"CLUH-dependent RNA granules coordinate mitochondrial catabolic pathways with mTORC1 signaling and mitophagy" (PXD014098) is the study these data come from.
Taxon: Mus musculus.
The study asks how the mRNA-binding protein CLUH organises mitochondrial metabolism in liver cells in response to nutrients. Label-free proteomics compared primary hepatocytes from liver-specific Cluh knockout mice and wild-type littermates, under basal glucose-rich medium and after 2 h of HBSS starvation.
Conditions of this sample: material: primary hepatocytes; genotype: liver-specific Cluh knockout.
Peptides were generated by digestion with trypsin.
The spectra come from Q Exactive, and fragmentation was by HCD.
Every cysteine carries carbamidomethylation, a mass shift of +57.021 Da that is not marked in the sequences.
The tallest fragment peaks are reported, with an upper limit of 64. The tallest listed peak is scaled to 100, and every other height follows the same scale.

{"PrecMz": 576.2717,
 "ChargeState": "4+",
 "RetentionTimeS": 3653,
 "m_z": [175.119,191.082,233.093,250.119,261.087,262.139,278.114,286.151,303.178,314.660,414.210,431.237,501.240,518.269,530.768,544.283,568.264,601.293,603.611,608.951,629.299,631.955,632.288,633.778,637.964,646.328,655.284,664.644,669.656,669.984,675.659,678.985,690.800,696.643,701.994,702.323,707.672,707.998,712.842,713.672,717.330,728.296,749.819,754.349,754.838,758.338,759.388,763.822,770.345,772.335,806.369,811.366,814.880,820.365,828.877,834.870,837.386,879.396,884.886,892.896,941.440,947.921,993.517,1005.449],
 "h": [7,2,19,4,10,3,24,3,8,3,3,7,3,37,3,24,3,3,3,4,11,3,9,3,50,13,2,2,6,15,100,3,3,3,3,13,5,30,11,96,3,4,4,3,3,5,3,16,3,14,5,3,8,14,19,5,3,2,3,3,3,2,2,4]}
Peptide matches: {"YNISREDCDRYALQSQQR": "99%"}
Share of listed intensity explained: 69% | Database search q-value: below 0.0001 | Protein: 3-ketoacyl-CoA thiolase, mitochondrial (Acaa2, Q8BWT1) | Residues: 172-189 | Residues the ladder does not order: E6-D7, C8-R10, Y11-A12
Labelled peaks:
- y1, 175.119
- y2, 303.178
- y3, 431.237
- y4, 518.269
- y5, 646.328
- y8, 993.517
- y11(2+), 712.842
- y13(2+), 834.870
- y14(3+), 608.951
- y15(3+), 637.964
- y16(3+), 675.659
- y17(3+), 713.672
- b2, 278.114
- b10(2+), 655.284
- b12(2+), 772.335
- b13(2+), 828.877
- y2-NH3, 286.151
- y3-NH3, 414.210
- y4-NH3, 501.240
- y5-NH3, 629.299
- y5-H2O(2+), 314.660
- y15-NH3(2+), 947.921
- b2-NH3, 261.087
- b11-NH3(2+), 728.296
- b12-NH3(2+), 763.822
- b13-NH3(2+), 820.365
- a2, 250.119